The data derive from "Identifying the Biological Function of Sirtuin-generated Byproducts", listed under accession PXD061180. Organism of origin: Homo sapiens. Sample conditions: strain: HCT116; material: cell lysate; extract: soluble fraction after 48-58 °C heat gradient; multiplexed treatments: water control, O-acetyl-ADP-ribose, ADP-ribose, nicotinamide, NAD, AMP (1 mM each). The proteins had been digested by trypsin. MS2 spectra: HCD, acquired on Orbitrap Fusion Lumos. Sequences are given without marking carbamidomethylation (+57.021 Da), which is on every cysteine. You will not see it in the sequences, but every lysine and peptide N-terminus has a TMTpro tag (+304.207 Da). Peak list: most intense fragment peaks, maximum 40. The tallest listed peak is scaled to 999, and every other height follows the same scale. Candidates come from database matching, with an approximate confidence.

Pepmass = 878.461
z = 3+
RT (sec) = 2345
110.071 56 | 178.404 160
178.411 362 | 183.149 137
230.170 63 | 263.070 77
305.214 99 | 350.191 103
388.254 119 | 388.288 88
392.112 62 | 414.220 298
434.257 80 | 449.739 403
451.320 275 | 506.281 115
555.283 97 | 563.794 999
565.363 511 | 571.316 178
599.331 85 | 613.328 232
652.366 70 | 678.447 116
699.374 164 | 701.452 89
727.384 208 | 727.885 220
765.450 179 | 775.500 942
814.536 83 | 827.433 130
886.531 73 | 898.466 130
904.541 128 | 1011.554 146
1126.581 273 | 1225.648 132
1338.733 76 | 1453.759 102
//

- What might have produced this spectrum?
    EHQQALDVLDM[+15.9949]EEPINK (0.99)

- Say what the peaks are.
  563.794 (b(7)++) | 775.500 (y(4)) | 565.363 (y(2)) | 449.739 (b(5)++) | 414.220 (b(4)++) | 451.320 (y(1)) | 1126.581 (b(7)) | 613.328 (b(8)++) | 727.885 (b(10)++ isotope) | 727.384 (b(10)++) | 571.316 (b(2)) | 699.374 (b(3)) | 1011.554 (b(6)) | 1225.648 (b(8)) | 827.433 (b(4)) | 898.466 (b(5)) | 904.541 (y(5)) | 388.254 (y(4)++) | 678.447 (y(3)) | 506.281 (b(6)++) | 350.191 (b(3)++) | 1453.759 (b(10)) | 305.214 (intact tag) | 555.283 (b(7)-NH3++) | 434.257 (b(1)) | 263.070 (internal-DM[+15.9949]) | 1338.733 (b(9)) | 886.531 (y(5)-H2O) | 392.112 (internal-DM[+15.9949]E) | 110.071 (Imm-H)

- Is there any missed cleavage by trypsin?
  No missed cleavages.

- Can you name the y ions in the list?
  y1, y2, y3, y4 and y5.

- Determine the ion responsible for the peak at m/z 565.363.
  The ion y(2) accounts for m/z 565.363: the last 2 residues (NK), charge 1+.

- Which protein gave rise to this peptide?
  Cell division cycle protein 16 homolog (CDC16, Q13042), residues 85 to 101.